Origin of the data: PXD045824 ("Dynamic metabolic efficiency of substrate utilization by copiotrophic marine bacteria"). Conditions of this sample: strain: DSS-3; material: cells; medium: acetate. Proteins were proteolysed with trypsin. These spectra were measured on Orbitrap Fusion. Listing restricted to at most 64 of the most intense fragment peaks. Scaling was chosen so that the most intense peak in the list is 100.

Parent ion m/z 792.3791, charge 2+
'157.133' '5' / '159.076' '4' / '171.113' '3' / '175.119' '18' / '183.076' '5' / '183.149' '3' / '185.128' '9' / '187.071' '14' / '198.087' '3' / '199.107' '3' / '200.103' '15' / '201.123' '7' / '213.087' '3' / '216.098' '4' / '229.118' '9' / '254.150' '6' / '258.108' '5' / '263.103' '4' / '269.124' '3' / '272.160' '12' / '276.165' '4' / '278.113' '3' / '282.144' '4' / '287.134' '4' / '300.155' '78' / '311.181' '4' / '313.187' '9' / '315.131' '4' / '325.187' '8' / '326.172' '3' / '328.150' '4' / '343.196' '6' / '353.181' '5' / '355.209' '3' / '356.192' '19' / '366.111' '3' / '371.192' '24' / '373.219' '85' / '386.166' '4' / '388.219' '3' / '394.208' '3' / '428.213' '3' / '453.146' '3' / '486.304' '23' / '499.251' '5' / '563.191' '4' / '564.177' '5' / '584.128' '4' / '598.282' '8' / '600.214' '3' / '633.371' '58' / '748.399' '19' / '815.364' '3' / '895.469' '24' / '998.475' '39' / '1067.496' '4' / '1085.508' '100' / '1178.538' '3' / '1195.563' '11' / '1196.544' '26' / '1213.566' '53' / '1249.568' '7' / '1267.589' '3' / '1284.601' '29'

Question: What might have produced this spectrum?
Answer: ADLAQSCFDFLPTR
Posterior probability: 99%

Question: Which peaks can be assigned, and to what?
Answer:
m/z 157.133: int(LA-CO)
m/z 159.076: a2
m/z 171.113: int(PT-CO)
m/z 175.119: y1
m/z 185.128: int(LA)
m/z 187.071: b2
m/z 198.087: int(QS-H2O)
m/z 199.107: int(PT)
m/z 200.103: int(AQ)
m/z 201.123: int(DL-CO)
m/z 216.098: int(QS)
m/z 229.118: int(DL)
m/z 263.103: int(FD)
m/z 269.124: int(AQS-H2O)
m/z 272.160: a3
m/z 276.165: y2
m/z 282.144: b3-H2O
m/z 287.134: int(AQS)
m/z 300.155: b3
m/z 313.187: int(LAQ)
m/z 343.196: a4
m/z 353.181: b4-H2O
m/z 355.209: y3-H2O
m/z 356.192: y3-NH3
m/z 366.111: int(CFD)
m/z 371.192: b4
m/z 373.219: y3
m/z 428.213: int(DLAQ)
m/z 453.146: int(SCFD)
m/z 486.304: y4
m/z 499.251: b5
m/z 598.282: y10-H2O²⁺
m/z 633.371: y5
m/z 748.399: y6
m/z 895.469: y7
m/z 998.475: y8
m/z 1067.496: y9-H2O
m/z 1085.508: y9
m/z 1195.563: y10-H2O
m/z 1196.544: y10-NH3
m/z 1213.566: y10
m/z 1284.601: y11

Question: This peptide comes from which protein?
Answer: Exonuclease, putative (SPO0083, Q5LWM8, Ruegeria pomeroyi), residues 174 to 187.